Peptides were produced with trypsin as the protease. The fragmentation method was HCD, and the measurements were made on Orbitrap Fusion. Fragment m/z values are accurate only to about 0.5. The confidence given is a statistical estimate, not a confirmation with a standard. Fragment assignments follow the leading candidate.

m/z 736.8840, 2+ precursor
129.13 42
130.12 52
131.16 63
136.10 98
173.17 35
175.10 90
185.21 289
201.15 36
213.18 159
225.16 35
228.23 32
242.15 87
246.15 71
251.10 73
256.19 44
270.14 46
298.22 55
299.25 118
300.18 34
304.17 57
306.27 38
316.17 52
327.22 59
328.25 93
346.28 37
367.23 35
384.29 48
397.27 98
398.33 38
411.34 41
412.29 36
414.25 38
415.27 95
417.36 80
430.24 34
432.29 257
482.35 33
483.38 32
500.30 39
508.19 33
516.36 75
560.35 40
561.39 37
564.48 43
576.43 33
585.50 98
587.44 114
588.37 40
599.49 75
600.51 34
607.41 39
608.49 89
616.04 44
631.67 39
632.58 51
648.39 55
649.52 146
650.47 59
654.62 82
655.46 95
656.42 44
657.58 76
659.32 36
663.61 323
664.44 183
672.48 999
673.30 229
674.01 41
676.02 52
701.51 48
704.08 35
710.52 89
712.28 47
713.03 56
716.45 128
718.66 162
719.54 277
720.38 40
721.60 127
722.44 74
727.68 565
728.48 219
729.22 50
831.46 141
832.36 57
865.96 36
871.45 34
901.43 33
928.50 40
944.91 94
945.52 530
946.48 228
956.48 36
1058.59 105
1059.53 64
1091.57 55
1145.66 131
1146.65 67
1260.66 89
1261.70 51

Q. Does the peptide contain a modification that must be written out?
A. Modifications to report: none.

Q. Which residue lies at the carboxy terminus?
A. Residue: arginine (R).

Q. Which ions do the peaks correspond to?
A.
175.10 → y1 +R
304.17 → y2 +E
417.36 → y3 +I
516.36 → y4 +V
587.44 → y5 +A
716.45 → y6 +E
831.46 → y7 +D
945.52 → y8 +N
1058.59 → y9 +I
1145.66 → y10 +S
1260.66 → y11 +D
213.18 → b2 +VL
328.25 → b3 +D
415.27 → b4 +S
928.50 → y8-NH3
397.27 → b4-H2O
185.21 → a2
500.30 → a5
727.68 → precursor-H2O²⁺
588.37 → y5 iso1
832.36 → y7 iso1
946.48 → y8 iso1
1059.53 → y9 iso1
1146.65 → y10 iso1
1261.70 → y11 iso1

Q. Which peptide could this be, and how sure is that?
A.
  VLDSINDEAVIER, 99%

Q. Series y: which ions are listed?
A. y1, y2, y3, y4, y5, y6, y7, y8, y9, y10 and y11.

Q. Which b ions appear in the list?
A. b2, b3 and b4.

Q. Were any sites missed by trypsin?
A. No site was missed.

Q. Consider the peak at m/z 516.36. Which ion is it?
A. Assignment for m/z 516.36: y4, i.e. the last 4 residues (VIER), charge 1+.